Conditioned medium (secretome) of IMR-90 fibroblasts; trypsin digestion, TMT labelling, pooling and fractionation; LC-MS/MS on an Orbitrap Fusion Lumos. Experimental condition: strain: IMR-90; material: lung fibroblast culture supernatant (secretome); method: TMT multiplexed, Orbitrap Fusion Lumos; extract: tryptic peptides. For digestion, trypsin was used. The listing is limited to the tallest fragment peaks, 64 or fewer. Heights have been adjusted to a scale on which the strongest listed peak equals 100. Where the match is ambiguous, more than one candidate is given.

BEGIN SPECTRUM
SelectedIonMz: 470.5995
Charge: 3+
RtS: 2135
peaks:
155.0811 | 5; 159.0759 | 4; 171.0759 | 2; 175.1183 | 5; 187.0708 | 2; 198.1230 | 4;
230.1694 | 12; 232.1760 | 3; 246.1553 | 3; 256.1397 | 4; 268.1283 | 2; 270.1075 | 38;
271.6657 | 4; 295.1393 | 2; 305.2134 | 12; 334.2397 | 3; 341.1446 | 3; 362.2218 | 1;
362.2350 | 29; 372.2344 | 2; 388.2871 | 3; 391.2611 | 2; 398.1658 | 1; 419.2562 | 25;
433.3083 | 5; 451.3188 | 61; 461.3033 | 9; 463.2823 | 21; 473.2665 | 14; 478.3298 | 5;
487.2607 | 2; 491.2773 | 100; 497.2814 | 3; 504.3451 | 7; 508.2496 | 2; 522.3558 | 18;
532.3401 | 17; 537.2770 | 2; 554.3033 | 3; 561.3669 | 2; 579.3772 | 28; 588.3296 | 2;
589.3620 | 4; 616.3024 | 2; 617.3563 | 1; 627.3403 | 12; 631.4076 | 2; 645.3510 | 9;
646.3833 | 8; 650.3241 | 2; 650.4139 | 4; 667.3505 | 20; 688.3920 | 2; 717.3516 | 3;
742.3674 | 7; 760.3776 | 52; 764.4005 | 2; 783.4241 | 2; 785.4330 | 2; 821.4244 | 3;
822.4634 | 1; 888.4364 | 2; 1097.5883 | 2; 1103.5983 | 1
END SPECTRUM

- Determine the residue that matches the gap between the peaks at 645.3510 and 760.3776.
  The gap equals 115.0266 and corresponds to aspartate (D), which has a residue mass of 115.0269.

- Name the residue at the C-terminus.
  Lysine, symbol K.

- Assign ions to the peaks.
  155.0811 = internal PG, 159.0759 = internal DA-CO, 187.0708 = internal DA, 270.1075 = internal PGD, 305.2134 = tag ion, 334.2397 = a(1), 341.1446 = internal PGDA, 362.2350 = b(1), 398.1658 = internal PGDAG, 433.3083 = y(1)-H2O, 451.3188 = y(1), 463.2823 = a(2), 473.2665 = b(2)-H2O, 491.2773 = b(2), 504.3451 = y(2)-H2O, 522.3558 = y(2), 561.3669 = y(3)-H2O, 579.3772 = y(3), 588.3296 = b(3), 617.3563 = a(4), 627.3403 = b(4)-H2O, 645.3510 = b(4), 650.4139 = y(4), 742.3674 = b(5)-H2O, 760.3776 = b(5), 822.4634 = y(6), 888.4364 = b(7)

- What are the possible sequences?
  {"[TMTpro]-GEPGDAGAK[TMTpro]": "99%"}

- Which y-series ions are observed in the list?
  y1, y2, y3, y4 and y6.

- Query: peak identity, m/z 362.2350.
  m/z 362.2350 is b(1): the first residue (G), charge 1+.

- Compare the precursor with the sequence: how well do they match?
  Computed m/z 470.6009, giving -2.9 ppm error.